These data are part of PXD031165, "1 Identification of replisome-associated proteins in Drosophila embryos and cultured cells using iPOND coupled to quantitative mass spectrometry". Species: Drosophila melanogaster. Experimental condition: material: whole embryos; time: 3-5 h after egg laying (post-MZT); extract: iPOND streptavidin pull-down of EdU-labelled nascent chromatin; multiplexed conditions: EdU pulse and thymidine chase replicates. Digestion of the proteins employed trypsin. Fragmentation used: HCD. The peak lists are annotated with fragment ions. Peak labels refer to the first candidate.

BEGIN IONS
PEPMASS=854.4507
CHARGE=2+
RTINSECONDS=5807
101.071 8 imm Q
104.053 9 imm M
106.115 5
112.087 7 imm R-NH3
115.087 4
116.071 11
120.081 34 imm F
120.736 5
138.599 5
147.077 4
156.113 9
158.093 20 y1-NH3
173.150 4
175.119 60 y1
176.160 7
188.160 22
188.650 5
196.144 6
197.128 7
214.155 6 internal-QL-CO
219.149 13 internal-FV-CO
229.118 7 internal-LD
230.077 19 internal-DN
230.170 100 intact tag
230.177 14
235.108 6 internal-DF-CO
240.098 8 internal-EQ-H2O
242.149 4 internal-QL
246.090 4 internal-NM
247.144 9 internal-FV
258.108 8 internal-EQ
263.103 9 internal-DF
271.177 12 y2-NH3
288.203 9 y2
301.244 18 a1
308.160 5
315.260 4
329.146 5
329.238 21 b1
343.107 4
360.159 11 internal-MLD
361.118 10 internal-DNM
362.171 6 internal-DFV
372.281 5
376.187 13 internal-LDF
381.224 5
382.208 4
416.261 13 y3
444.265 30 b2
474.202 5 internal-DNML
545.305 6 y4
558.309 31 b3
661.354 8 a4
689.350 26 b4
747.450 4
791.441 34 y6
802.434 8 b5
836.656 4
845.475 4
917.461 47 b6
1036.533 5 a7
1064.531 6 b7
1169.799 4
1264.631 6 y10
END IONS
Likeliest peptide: [+229.1629]-VDNMLDFVEQLR (0.99)
Modifications: a TMT 6/10/11-plex tag on the N-terminus
Formula: C72[13C]4H123N18[15N]O23S
Intensity explained: 81%
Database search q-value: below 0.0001
Measured neutral mass: 1706.887 Da